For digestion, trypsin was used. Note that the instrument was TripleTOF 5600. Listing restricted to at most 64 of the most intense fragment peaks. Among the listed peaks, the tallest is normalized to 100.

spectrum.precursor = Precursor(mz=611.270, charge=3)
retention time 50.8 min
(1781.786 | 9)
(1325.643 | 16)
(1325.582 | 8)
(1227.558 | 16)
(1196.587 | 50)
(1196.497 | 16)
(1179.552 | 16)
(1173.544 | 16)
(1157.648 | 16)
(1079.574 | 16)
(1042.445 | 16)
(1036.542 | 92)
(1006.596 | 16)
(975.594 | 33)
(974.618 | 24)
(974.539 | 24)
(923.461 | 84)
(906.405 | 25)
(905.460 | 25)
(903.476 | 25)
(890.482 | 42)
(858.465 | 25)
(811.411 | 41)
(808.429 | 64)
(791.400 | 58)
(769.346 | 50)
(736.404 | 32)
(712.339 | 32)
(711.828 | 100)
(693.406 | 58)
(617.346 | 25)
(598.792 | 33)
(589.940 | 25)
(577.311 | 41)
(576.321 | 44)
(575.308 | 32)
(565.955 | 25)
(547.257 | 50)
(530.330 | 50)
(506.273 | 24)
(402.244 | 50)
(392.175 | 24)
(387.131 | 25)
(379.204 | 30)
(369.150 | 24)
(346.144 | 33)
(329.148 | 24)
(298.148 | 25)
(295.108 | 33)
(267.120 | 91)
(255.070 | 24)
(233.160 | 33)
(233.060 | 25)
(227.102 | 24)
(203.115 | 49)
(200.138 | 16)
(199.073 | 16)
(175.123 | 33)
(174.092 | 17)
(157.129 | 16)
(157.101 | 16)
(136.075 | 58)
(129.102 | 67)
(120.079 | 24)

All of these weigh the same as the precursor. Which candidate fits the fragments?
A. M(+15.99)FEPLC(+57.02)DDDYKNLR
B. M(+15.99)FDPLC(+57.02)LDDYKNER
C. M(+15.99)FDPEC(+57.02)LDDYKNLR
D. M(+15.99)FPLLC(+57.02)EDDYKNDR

The answer is C. Matched ions (b and y): 6 for A, 3 for B, 10 for C and 2 for D.

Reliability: very strong
Annotation:
m/z 120.079: F immonium
m/z 136.075: Y immonium
m/z 227.102: internal PE
m/z 267.120: a2
m/z 295.108: b2
m/z 387.131: internal PEC(+57.02)
m/z 402.244: y3
m/z 589.940: p-CH4SO³⁺
m/z 598.792: y9²⁺
m/z 693.406: y5
m/z 711.828: y11²⁺
m/z 769.346: y12²⁺
m/z 791.400: y6-NH3
m/z 808.429: y6
m/z 905.460: y7-H2O
m/z 923.461: y7
m/z 1036.542: y8
m/z 1179.552: y9-NH3
m/z 1196.587: y9